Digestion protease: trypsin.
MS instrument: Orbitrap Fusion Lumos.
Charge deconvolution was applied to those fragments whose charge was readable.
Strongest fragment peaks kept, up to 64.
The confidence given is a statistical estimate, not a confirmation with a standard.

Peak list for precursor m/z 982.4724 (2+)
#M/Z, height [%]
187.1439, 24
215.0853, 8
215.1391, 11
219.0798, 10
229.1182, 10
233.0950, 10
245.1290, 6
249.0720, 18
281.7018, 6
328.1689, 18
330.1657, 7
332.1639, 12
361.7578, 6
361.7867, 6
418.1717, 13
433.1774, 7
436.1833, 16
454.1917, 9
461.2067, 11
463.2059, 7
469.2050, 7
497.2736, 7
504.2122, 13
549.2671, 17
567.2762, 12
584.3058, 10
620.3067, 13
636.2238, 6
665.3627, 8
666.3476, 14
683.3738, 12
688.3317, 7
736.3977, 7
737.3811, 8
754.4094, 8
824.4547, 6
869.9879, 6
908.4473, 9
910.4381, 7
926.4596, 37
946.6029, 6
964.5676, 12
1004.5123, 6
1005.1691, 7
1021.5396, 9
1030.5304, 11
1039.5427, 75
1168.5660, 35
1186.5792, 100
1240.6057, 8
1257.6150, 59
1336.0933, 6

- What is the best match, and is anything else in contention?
  QPGSTIVAGDIM[Oxidation]AIMTLDD
Match probability: 99%

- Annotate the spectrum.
  1186.58 is b12+, 1039.54 is b11+, 1257.62 is b13+, 926.46 is b10+, 1168.57 is b12-H2O+, 187.14 is TI-CO internal, 249.07 is y2+, 666.35 is b7-NH3+, 683.37 is b7+, 332.16 is IM[Oxidation]A internal, 567.28 is b6-NH3+, 461.21 is MTLD internal, 215.14 is TI internal, 233.10 is MT internal, 219.08 is M[Oxidation]A internal, 584.31 is b6+, 229.12 is DI internal, 454.19 is b5-NH3+, 908.45 is b10-H2O+, 1021.54 is b11-H2O+, 754.41 is b8+, 737.38 is b8-NH3+, 215.09 is MT-H2O internal, 665.36 is b7-H2O+, 433.18 is GDIM[Oxidation] internal, 463.21 is y4+, 330.17 is TLD internal, 736.40 is b8-H2O+